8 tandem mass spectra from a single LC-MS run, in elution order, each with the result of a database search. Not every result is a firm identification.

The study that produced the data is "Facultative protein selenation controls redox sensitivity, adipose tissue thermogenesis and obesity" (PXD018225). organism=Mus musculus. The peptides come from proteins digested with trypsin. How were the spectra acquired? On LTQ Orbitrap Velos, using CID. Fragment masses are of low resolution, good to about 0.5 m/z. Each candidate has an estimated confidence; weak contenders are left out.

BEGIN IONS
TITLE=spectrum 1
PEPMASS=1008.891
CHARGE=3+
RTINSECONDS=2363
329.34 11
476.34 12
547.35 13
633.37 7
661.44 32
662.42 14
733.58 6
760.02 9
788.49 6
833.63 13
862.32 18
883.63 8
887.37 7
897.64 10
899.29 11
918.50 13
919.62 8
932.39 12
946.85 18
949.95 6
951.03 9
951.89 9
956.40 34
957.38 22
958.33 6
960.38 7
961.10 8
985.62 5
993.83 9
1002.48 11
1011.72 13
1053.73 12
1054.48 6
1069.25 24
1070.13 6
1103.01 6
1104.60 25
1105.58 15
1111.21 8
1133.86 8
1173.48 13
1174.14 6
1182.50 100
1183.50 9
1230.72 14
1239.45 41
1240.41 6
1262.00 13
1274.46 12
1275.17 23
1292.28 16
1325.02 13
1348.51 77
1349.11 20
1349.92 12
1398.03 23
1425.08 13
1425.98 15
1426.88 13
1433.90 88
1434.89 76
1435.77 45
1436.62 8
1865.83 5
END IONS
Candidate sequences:
- [+229.1629]-VFANPEDC[+125.0477]AGFGK[+229.1629]GENAK[+229.1629]K[+229.1629] selected as M+1, 0.99
What each peak is:
b1	329.34
b2	476.34
b3	547.35
a4	633.37
b4	661.44
b4 isotope	662.42
y2	733.58
y8²⁺	760.02
y15³⁺	788.49
y9²⁺	833.63
y10²⁺	862.32
b18³⁺	883.63
b6	887.37
y11²⁺	897.64
y18³⁺	899.29
y4	918.50
y4 isotope	919.62
b13²⁺	960.38
b7-NH3	985.62
b7	1002.48
y12²⁺	1011.72
b15²⁺	1053.73
y13²⁺	1069.25
y6	1104.60
y6 isotope	1105.58
y14²⁺	1133.86
y15²⁺	1182.50
y16²⁺	1239.45
y17²⁺	1275.17
b18²⁺	1325.02
y18²⁺	1348.51

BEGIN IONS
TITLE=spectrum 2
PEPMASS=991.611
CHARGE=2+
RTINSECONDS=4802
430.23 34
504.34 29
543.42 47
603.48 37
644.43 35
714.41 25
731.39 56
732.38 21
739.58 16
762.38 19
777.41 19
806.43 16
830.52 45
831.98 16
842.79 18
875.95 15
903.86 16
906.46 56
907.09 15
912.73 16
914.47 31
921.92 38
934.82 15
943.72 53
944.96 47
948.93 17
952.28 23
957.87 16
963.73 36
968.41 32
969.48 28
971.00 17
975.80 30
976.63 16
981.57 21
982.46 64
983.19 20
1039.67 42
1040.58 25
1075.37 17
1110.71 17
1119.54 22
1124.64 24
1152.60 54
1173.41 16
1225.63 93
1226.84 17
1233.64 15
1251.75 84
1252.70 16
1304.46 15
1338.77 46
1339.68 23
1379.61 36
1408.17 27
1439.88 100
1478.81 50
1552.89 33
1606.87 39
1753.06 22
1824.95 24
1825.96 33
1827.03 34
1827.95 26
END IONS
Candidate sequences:
- [+229.1629]-SIITLD[-18.0106]GGALVQVQK[+229.1629], 0.65
What each peak is:
b2	430.23
y2	504.34
b3	543.42
y3	603.48
b4	644.43
y4-NH3	714.41
y4	731.39
y4 isotope	732.38
b5-H2O	739.58
y13²⁺	777.41
y5	830.52
y6	943.72
b8	968.41
precursor-H2O²⁺	982.46
b9	1039.67
b9 isotope	1040.58
a10	1124.64
b10	1152.60
y10	1225.63
b11-H2O	1233.64
b11	1251.75
b11 isotope	1252.70
y11	1338.77
y11 isotope	1339.68
b12	1379.61
y12	1439.88
b13	1478.81
y13	1552.89
b14	1606.87

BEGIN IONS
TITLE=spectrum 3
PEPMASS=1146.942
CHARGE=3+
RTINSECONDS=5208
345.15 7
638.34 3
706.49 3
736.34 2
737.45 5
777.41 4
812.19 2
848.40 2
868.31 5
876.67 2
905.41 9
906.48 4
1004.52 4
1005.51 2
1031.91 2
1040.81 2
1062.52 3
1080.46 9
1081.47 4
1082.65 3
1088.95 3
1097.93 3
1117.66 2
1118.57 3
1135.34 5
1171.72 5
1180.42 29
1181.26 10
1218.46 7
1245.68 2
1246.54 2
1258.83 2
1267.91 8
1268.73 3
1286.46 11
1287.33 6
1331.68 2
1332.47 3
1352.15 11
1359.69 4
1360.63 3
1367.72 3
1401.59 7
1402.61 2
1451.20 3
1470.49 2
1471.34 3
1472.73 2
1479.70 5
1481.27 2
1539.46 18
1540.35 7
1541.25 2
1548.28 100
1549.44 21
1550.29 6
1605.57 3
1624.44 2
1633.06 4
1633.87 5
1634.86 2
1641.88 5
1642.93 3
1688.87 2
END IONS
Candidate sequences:
- [+229.1629]-N[+0.9840]HGVVMPDANK[+229.1629]ENTLNQLVGAAFGAAGQR, 0.85
What each peak is:
b1	345.15
b4	638.34
b5	737.45
y8	777.41
y9	848.40
b6	868.31
y10	905.41
y10 isotope	906.48
y11	1004.52
y11 isotope	1005.51
b8-H2O	1062.52
b8	1080.46
b8 isotope	1081.47
y12	1117.66
y21²⁺	1180.42
y13	1245.68
y13 isotope	1246.54
b19²⁺	1267.91
y23²⁺	1286.46
y24²⁺	1352.15
y14	1359.69
y14 isotope	1360.63
y15	1472.73
y28²⁺	1548.28

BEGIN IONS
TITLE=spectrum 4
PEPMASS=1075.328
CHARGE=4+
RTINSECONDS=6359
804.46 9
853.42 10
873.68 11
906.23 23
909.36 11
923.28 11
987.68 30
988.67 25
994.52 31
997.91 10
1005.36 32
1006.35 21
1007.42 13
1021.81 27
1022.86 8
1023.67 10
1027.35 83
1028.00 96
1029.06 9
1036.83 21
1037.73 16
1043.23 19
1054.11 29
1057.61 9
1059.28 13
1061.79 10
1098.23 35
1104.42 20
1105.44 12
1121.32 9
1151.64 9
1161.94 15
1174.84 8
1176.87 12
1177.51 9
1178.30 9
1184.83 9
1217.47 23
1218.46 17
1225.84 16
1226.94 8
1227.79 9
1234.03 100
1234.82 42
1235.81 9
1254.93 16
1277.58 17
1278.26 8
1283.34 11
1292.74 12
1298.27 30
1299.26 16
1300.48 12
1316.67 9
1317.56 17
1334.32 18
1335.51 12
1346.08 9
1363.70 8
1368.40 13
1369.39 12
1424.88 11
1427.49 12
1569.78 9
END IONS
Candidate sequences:
- [+229.1629]-LSQALGNITVVQK[+229.1629]GEQDLISNGQQVLVC[+125.0477]NQEGSSR selected as M+2, 0.45
- [+229.1629]-LSQALGN[+0.9840]ITVVQK[+229.1629]GEQDLISNGQQVLVC[+125.0477]NQEGSSR selected as M+1, 0.30
- [+229.1629]-LSQ[+0.9840]ALGNITVVQK[+229.1629]GEQDLISNGQQVLVC[+125.0477]NQEGSSR selected as M+1, 0.05
What each peak is for the leading candidate:
b13²⁺	906.23
y8	1005.36
y8 isotope	1006.35
y9	1104.42
y9 isotope	1105.44
y10	1217.47
y10 isotope	1218.46
b19²⁺	1234.03
y11	1316.67
b21²⁺	1334.32

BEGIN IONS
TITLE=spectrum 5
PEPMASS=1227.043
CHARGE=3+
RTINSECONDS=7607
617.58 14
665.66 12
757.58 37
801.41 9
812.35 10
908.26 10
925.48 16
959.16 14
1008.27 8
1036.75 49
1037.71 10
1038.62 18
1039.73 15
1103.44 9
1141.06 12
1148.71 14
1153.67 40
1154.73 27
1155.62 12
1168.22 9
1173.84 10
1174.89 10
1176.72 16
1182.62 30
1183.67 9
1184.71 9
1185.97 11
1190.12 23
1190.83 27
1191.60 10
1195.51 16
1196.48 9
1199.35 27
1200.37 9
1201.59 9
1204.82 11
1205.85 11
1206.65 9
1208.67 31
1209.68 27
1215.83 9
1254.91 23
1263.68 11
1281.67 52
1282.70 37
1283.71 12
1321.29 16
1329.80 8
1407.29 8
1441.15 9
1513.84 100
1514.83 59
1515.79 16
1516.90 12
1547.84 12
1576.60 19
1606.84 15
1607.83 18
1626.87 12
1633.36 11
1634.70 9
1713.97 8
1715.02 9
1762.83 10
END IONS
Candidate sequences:
- [+229.1629]-AILGPMLLDQPLDGVTTSLPSPEQLK[+229.1629]EK[+229.1629] selected as M+1, 0.90
- [+229.1629]-AILGPMLLDQ[+0.9840]PLDGVTTSLPSPEQLK[+229.1629]EK[+229.1629], 0.10
What each peak is for the leading candidate:
y9²⁺	757.58
b6	812.35
b7	925.48
y14²⁺	1008.27
y15²⁺	1036.75
b8	1038.62
b8 isotope	1039.73
b9	1153.67
b9 isotope	1154.73
y18²⁺	1199.35
b10-H2O or y19²⁺	1263.68
b10	1281.67
b10 isotope	1282.70
y7	1329.80
y9	1513.84
y9 isotope	1514.83
y24²⁺	1547.84
y25²⁺	1576.60
b13	1606.84
b13 isotope	1607.83
y10	1626.87
y26²⁺	1633.36
y11	1713.97
y11 isotope	1715.02
b15	1762.83

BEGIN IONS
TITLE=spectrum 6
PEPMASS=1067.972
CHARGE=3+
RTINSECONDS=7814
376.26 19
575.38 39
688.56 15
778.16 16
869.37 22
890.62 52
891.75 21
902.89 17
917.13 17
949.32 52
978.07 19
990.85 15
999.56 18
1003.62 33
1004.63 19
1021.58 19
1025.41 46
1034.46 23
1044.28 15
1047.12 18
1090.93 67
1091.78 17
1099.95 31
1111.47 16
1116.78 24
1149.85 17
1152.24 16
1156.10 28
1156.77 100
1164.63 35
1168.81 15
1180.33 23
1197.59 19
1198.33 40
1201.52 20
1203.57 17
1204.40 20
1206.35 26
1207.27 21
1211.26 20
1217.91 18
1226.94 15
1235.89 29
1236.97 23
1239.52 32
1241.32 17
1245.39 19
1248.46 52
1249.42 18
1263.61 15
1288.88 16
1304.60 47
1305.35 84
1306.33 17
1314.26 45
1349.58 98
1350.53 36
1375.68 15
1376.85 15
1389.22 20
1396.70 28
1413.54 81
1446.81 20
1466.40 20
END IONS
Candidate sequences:
- [+229.1629]-VVHLLNDQHLGVVTAATSLITTLAQK[+229.1629] selected as M+1, 0.75
- [+229.1629]-VVHLLN[+0.9840]DQHLGVVTAATSLITTLAQK[+229.1629], 0.20
What each peak is for the leading candidate:
y1	376.26
y3	575.38
y4	688.56
b12²⁺	778.16
y6	890.62
y6 isotope	891.75
b16²⁺	949.32
b17²⁺	999.56
y7	1003.62
y7 isotope	1004.63
y19²⁺ or b19-H2O²⁺	1090.93
b19²⁺	1099.95
y8	1116.78
b20²⁺	1156.10
y9	1203.57
b22-H2O²⁺	1248.46
y10	1304.60
b23²⁺	1314.26
b24²⁺	1349.58
y11	1375.68
y11 isotope	1376.85
b25²⁺	1413.54
y12	1446.81

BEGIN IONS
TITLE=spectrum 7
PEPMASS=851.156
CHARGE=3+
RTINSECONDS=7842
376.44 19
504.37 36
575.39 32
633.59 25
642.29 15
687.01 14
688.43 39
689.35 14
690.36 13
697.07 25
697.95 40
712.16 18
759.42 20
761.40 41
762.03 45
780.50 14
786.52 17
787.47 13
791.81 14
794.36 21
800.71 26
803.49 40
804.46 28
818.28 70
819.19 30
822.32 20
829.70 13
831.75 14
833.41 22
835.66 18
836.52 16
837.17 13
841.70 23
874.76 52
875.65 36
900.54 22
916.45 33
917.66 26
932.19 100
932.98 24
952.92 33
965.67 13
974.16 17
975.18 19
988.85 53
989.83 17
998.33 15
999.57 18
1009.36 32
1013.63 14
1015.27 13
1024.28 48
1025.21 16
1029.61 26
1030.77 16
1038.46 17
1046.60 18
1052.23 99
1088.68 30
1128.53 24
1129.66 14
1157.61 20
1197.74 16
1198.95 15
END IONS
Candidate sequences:
- [+229.1629]-MVLAAAGGVEHQ[+0.9840]QLLDLAQK[+229.1629], 0.65
- [+229.1629]-MVLAAAGGVEHQQLLDLAQK[+229.1629] selected as M+1, 0.25
What each peak is for the leading candidate:
y2	504.37
y3	575.39
b11²⁺	633.59
y4	688.43
y4 isotope	689.35
b12²⁺	697.95
b13²⁺	762.03
b6	786.52
y5	803.49
b14²⁺	818.28
b15²⁺ or y14-H2O²⁺	874.76
b8	900.54
y6	916.45
b17²⁺	988.85
b9	999.57
y7	1029.61
y7 isotope	1030.77
y18²⁺	1046.60
b19²⁺	1088.68
b10	1128.53
b10 isotope	1129.66
y8	1157.61

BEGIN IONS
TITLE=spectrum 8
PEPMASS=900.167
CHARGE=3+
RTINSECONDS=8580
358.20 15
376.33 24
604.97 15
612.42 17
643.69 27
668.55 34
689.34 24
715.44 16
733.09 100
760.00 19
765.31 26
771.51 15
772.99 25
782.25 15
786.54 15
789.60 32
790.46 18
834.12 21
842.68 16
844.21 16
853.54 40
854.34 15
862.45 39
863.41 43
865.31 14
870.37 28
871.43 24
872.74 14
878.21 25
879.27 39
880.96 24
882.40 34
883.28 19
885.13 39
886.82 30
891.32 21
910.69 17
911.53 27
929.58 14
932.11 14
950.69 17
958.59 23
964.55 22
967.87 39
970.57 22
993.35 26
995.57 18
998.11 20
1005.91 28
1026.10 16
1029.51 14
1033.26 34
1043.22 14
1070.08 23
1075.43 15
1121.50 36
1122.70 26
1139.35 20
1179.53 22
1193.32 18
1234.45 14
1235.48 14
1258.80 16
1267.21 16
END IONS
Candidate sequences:
- [+229.1629]-TLRDPSLPLLELQDIMTS[+27.9949]VSGR, 0.15
- [+229.1629]-TLRDPSLPLLELQDIMTSVS[+27.9949]GR, 0.15
- [+229.1629]-TLRDPSLPLLELQDIMT[+27.9949]SVSGR, 0.10
What each peak is for the leading candidate:
b4²⁺	358.20
b10²⁺	668.55
b4	715.44
b11²⁺	733.09
y7	765.31
b12²⁺	789.60
y15²⁺	844.21
b13²⁺	853.54
y8	878.21
b6-NH3	882.40
b6-NH3 isotope	883.28
b15-H2O²⁺	958.59
b15²⁺	967.87
y9	993.35
b7-NH3	995.57
b16²⁺	1033.26
y10	1121.50
y11 or b20²⁺	1234.45